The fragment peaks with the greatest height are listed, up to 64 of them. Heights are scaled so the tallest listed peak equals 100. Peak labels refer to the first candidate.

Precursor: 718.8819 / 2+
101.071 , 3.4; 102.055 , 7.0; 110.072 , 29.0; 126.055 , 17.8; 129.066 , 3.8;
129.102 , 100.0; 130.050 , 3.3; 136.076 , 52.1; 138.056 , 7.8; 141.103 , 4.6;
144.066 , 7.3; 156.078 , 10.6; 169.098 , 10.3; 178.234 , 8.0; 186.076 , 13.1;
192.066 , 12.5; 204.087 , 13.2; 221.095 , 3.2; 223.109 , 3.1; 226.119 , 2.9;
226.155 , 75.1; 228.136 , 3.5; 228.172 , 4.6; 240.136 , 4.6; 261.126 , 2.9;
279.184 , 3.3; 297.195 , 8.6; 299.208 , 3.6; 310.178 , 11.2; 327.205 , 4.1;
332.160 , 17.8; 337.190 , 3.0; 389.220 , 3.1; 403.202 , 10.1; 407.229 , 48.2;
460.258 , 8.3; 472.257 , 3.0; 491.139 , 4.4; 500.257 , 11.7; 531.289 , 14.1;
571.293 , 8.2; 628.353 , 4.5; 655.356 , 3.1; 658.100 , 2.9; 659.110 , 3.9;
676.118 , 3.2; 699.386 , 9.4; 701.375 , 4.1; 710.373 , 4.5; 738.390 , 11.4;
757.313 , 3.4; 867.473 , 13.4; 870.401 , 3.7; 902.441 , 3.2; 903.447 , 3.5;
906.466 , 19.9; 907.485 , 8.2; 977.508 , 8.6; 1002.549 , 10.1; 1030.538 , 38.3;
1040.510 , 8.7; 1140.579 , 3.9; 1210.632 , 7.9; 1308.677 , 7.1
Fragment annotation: y2 310.178, y3 407.229, y6 738.390, y8 906.466, y9 977.508, y10 1140.579, y12 1308.677, b2 226.155, b3 297.195, b4 460.258, b5 531.289, b6 628.353, b7 699.386, b9 867.473, b10 1030.538, y3-H2O 389.220, b3-H2O 279.184, a10 1002.549, parent-NH3²⁺ 710.373, PA-CO internal 141.103, PA internal 169.098, APA internal 240.136, YP internal 261.126, PAY internal 332.160, APAP internal 337.190, PAYA internal 403.202, PAYAP internal 500.257, PAYAPA internal 571.293, immonium Y 136.076
Interpretation: KPAYAPAPAYPKY
Chance of being right: 0.99
PTMs: none | Monoisotopic mass: 1435.7500 Da | Precursor mass error: -0.5 ppm | Matched intensity: 57% | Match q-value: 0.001 | From protein: LOW QUALITY PROTEIN: cuticle protein 19.8-like (LOC103504905, A0A3Q0IIW2) | Position in protein: 304-316 | Taxon: Diaphorina citri | Measured neutral mass: 1435.749 Da | Order not shown by the fragments: P8-A9, K12-Y13

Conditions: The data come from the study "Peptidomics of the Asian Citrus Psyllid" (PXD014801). Organism(s): Diaphorina citri. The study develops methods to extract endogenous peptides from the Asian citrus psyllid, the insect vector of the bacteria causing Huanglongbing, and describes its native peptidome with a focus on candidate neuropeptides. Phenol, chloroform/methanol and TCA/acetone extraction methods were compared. Enzyme field: none; sample not digested. Acquisition was done on Orbitrap Fusion Lumos.